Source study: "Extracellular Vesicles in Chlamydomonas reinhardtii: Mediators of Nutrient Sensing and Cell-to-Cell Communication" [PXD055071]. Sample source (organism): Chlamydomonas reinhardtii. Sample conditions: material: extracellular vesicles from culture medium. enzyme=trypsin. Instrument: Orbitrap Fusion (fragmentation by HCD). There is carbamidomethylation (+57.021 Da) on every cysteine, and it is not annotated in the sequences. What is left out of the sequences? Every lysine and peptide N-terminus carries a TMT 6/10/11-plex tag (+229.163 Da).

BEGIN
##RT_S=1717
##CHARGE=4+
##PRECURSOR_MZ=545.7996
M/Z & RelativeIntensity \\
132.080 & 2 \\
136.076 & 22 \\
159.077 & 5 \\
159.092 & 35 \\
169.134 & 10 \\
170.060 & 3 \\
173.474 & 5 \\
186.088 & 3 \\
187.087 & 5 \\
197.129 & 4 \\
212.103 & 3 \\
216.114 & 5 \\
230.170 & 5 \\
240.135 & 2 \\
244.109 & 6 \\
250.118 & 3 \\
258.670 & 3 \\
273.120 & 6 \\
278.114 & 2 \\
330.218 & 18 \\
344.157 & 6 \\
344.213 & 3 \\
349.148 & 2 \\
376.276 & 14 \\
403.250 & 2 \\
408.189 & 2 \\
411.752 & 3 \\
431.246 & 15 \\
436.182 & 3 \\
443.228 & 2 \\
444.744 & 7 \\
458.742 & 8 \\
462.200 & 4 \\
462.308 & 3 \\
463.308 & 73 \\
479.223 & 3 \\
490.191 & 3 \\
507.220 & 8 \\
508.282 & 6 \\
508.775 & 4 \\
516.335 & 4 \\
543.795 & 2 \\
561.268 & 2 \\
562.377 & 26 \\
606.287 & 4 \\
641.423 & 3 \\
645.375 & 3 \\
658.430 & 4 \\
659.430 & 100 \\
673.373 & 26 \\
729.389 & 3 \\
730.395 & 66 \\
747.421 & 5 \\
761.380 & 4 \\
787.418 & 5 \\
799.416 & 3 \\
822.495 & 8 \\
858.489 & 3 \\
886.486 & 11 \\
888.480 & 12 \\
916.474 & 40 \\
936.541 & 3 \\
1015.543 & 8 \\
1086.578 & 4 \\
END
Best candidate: NSIEGWVASANYPVSK (0.99)
Modifications: only the fixed ones | Molecular formula: C93[13C]8H156N22[15N]2O29 | Theoretical neutral mass: 2179.1679 Da | Bonds covered: 13 of 15 | From protein: Uncharacterized protein (CHLRE_07g321400v5, A0A2K3DJ22) | Residues: 174-189
Ion assignments:
  136.076 Imm-Y
  159.077 AS internal
  159.092 Imm-W
  169.134 PV-CO internal
  186.088 AN internal
  197.129 PV internal
  216.114 GW-CO internal
  230.170 intact tag
  244.109 GW internal
  250.118 NY-CO internal
  273.120 SAN internal
  278.114 NY internal
  330.218 y4++
  344.157 ASAN internal
  344.213 b1
  349.148 ANY internal
  376.276 y1
  403.250 a2
  411.752 y5++
  431.246 b2
  436.182 SANY internal
  463.308 y2
  516.335 a3
  562.377 y3
  641.423 y4-H2O
  645.375 a4
  659.430 y4
  673.373 b4
  730.395 b5
  822.495 y5
  888.480 a6
  916.474 b6
  936.541 y6
  1015.543 b7
  1086.578 b8